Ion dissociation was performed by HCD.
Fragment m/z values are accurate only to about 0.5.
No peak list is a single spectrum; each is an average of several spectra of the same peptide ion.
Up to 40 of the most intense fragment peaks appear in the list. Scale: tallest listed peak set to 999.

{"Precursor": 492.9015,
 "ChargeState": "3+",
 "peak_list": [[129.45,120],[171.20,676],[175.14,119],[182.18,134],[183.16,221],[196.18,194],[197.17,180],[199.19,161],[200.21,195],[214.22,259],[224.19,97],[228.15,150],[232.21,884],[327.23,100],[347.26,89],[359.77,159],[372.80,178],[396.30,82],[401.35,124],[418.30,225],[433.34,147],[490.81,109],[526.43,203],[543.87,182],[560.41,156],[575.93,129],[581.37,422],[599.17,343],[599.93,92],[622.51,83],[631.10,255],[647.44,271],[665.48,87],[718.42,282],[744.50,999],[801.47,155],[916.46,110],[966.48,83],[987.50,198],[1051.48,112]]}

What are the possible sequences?
* VVQVADM[Oxidation]HYADGR: confident

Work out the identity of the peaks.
{"y1+": 175.14, "y2+": 232.21, "y3+": 347.26, "y4+": 418.30, "y5+": 581.37, "y6+": 718.42, "y6++": 359.77, "y7++": 433.34, "y8++": 490.81, "y9+": 1051.48, "y9++": 526.43, "y10++": 575.93, "b2+": 199.19, "b3+": 327.23, "y2-H2O+": 214.22, "y4-NH3+": 401.35, "a2+": 171.20}

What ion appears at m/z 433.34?
That peak, m/z 433.34, is y7++: the last 7 residues (MHYADGR), charge 2+.

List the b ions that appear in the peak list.
b2 and b3.

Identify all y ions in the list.
y1, y2, y3, y4, y5, y6, y7, y8, y9 and y10.